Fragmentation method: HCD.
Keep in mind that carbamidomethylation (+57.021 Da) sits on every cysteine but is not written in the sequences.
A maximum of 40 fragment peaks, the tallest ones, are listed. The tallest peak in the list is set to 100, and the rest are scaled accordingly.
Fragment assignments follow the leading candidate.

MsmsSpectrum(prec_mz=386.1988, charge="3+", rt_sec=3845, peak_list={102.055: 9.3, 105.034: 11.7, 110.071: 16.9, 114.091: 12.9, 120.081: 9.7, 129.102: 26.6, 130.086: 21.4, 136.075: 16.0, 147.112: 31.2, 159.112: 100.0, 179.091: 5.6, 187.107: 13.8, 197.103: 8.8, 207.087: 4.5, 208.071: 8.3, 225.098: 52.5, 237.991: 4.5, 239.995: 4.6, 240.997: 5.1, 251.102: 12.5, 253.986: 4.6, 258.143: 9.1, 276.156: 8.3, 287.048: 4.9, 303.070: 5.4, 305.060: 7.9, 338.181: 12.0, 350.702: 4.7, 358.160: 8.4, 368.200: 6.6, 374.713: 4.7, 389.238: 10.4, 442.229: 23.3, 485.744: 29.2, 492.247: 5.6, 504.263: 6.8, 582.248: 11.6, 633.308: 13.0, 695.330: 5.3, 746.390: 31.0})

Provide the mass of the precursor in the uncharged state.
The m/z less the proton mass (1.00728), all multiplied by 3, is 1155.575 Da.

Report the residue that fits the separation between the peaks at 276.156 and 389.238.
The difference is 113.082, which corresponds to leucine or isoleucine (L/I), residue mass 113.084.

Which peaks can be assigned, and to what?
mz,ion
147.112,y1 +K
276.156,y2 +E
389.238,y3 +L
504.263,y4 +D
633.308,y5 +E
746.390,y6 +I
442.229,y7²⁺ +H
485.744,y8²⁺ +S
187.107,b2 +SV
129.102,y1-H2O
130.086,y1-NH3
258.143,y2-H2O
159.112,a2
197.103,internal SH-CO
207.087,internal SH-H2O
225.098,internal SH
338.181,internal SHI
358.160,internal IED
102.055,E immonium
110.071,H immonium

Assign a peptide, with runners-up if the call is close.
SVSHIEDLEK, confident